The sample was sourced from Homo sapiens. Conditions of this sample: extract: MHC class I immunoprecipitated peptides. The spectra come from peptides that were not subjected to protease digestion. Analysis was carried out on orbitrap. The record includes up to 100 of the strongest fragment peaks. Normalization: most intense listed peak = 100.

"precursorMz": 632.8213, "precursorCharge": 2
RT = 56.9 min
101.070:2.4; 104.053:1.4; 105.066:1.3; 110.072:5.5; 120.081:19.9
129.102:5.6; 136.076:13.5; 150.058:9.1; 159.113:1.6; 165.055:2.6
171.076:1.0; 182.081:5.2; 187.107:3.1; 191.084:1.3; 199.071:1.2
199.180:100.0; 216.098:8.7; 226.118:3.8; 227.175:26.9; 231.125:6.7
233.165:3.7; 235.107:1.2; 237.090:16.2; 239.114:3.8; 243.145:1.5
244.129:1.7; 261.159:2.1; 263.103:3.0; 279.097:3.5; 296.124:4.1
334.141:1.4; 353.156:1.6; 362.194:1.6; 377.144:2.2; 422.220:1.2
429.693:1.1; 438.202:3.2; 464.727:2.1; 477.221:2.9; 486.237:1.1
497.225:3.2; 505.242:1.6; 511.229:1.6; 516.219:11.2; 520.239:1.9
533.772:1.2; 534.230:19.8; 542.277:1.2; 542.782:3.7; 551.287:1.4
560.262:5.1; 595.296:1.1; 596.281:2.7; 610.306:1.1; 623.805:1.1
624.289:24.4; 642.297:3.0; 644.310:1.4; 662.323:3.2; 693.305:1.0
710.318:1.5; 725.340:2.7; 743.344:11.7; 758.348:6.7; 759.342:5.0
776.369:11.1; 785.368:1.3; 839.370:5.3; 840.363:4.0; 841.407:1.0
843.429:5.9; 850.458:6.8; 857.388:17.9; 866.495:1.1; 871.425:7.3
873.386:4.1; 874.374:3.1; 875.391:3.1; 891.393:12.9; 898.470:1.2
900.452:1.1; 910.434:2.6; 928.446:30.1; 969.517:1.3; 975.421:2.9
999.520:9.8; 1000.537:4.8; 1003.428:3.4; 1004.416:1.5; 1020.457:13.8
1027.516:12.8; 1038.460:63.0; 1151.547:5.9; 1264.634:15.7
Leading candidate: LIFDNKHTNY
Assignment confidence: 99%
Next best: none close
Modifications: none; Elemental formula: C58H85N15O17; Monoisotopic mass: 1263.6248 Da; Precursor error: +2.6 ppm; Bond coverage: 8 of 9; Observed mass: 1263.628 Da; Order not fixed by the main ion series: H7-T8
Interpreted peaks: 110.072: H immonium, 120.081: F immonium, 136.076: Y immonium, 182.081: y(1), 199.180: a(2), 216.098: int. TN, 227.175: b(2), 233.165: int. IF-CO, 235.107: int. FD-CO, 239.114: int. HT, 243.145: int. NK, 261.159: int. IF, 263.103: int. FD, 279.097: y(2)-NH3, 296.124: y(2), 353.156: int. HTN, 377.144: int. FDN, 505.242: int. FDNK, 511.229: y(8)-NH3 2+, 516.219: y(4)-H2O, 533.772: b(9)-NH3 2+, 534.230: y(4), 542.277: b(9) 2+, 623.805: precursor-H2O 2+, 644.310: y(5)-H2O, 662.323: y(5), 758.348: y(6)-H2O, 759.342: y(6)-NH3, 776.369: y(6), 850.458: b(7)-H2O, 873.386: y(7)-H2O, 874.374: y(7)-NH3, 891.393: y(7), 969.517: b(8), 1020.457: y(8)-H2O, 1038.460: y(8), 1151.547: y(9), 1264.634: precursor